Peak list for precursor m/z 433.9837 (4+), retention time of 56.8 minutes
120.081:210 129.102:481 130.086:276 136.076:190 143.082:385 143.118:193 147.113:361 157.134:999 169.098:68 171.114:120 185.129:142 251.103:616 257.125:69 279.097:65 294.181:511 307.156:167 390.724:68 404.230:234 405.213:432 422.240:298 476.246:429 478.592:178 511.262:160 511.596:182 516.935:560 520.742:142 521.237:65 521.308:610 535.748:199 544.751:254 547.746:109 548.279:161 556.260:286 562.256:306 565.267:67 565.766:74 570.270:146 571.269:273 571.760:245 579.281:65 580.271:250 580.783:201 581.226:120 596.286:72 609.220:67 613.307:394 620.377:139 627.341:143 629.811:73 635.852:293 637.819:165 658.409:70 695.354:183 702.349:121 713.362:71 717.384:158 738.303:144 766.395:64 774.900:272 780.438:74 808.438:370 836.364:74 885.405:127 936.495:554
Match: AIDYIRFLQHSNQK [90%]
Modifications: none; Molecular formula: C78H121N23O22; Calculated monoisotopic mass: 1731.9057 Da
Matched peaks: 120.081 F immonium, 129.102 y1-18, 130.086 y1-17, 136.076 Y immonium, 147.113 y1, 157.134 a2, 185.129 b2, 307.156 y5^2, 476.246 y4, 478.592 y11^3, 516.935 y12^3, 548.279 internal-DYIR, 613.307 y5, 627.341 y10-17^2, 635.852 y10^2, 717.384 y11^2, 774.900 y12^2

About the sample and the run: Species sampled: Homo sapiens. Sample details: strain: U2OS; treatment: hydroxyurea; time: 2 h; extract: His10-SUMO-2 conjugate purification (denaturing). Protein cleavage by trypsin. Fragmentation technique: HCD.